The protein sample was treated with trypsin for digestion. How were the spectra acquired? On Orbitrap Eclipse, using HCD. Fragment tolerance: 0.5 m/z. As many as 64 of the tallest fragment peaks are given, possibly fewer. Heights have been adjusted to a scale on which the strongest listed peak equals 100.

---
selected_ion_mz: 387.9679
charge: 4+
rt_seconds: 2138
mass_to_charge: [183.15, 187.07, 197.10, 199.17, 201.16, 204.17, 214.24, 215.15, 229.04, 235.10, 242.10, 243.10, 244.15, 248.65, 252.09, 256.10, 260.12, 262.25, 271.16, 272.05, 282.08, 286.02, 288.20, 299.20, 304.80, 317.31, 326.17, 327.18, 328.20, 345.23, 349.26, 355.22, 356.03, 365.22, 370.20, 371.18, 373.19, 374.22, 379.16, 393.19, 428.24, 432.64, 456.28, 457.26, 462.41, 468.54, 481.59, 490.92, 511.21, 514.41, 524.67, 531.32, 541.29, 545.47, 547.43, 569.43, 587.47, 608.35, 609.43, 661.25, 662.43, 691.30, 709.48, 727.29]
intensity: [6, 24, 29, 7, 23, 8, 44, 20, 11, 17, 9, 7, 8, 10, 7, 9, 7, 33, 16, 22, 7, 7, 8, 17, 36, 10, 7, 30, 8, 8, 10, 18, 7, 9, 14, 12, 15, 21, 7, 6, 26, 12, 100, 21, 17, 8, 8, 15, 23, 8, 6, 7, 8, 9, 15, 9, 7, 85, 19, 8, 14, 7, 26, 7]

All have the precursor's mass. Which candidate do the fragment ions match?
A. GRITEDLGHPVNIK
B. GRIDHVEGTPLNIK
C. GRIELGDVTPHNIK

Selected: C, GRIELGDVTPHNIK.

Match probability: 0.99
Labelled peaks: 197.10 [b2-NH3], 214.24 [b2], 260.12 [y2], 299.20 [a3], 304.80 [y5²⁺], 327.18 [b3], 355.22 [y6²⁺], 374.22 [y3], 428.24 [a4], 456.28 [b4], 457.26 [b4 iso1], 462.41 [y8²⁺ or b9-H2O²⁺], 490.92 [y9²⁺], 511.21 [y4], 547.43 [y10²⁺], 569.43 [b5], 608.35 [y5], 609.43 [y5 iso1], 691.30 [y6-H2O], 709.48 [y6]